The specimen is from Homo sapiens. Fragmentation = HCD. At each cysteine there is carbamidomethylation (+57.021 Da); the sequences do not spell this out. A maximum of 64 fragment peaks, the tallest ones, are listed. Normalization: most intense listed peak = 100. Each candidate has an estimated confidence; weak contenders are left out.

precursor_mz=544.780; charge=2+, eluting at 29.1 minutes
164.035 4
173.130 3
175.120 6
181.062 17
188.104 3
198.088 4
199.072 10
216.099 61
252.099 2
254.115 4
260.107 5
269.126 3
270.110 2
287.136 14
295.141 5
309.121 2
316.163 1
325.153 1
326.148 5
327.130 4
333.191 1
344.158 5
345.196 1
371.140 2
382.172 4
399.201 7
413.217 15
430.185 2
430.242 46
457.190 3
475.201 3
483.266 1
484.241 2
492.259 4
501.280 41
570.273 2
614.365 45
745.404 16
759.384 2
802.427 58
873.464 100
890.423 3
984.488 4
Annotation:
* 175.12 = y1 +R
* 333.19 = y3 +GT
* 430.24 = y4 +P
* 501.28 = y5 +A
* 614.37 = y6 +L
* 745.40 = y7 +M
* 802.43 = y8 +G
* 873.46 = y9 +A
* 216.10 = b2 +SQ
* 287.14 = b3 +A
* 344.16 = b4 +G
* 475.20 = b5 +M
* 316.16 = y3-NH3
* 413.22 = y4-NH3
* 483.27 = y5-H2O
* 492.26 = y10-H2O++
* 198.09 = b2-H2O
* 199.07 = b2-NH3
* 269.13 = b3-H2O
* 270.11 = b3-NH3
* 326.15 = b4-H2O
* 327.13 = b4-NH3
* 457.19 = b5-H2O
* 570.27 = b6-H2O
* 188.10 = a2
* 260.11 = internal AGM
Candidate: SQAGMLAPGTR (prob. 0.99)
Molecular formula: C44H77N15O15S; Theoretical neutral mass: 1087.5444 Da; Matched intensity: 88%; Backbone bonds with an ion: 8 of 10; Organism: Homo sapiens